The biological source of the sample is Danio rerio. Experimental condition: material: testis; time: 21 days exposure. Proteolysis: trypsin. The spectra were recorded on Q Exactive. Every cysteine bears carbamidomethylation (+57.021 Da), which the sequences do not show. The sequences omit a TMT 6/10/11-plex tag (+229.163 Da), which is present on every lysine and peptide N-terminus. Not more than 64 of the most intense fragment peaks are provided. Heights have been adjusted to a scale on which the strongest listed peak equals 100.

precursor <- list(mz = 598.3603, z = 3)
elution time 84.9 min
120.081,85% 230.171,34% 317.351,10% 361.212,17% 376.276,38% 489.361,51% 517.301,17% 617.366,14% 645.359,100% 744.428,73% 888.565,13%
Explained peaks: {"376.276": "y1", "489.361": "y2", "361.212": "b1", "517.301": "b3", "645.359": "b4", "744.428": "b5", "617.366": "a4", "120.081": "F immonium", "230.171": "intact tag"}
Call: MVGQVFLGGSVLK (very strong)
PTMs: only the fixed ones | Elemental formula: C77[13C]8H143N17[15N]2O20S | Monoisotopic mass: 1792.0687 Da | Error: -5.3 ppm | Bond coverage: 6 of 12 | Source protein: Methanethiol oxidase (selenbp1, Q6PHD9) | Organism: Danio rerio | Measured neutral mass: 1792.059 Da | Order not shown by the fragments: V2-G3, F6-V11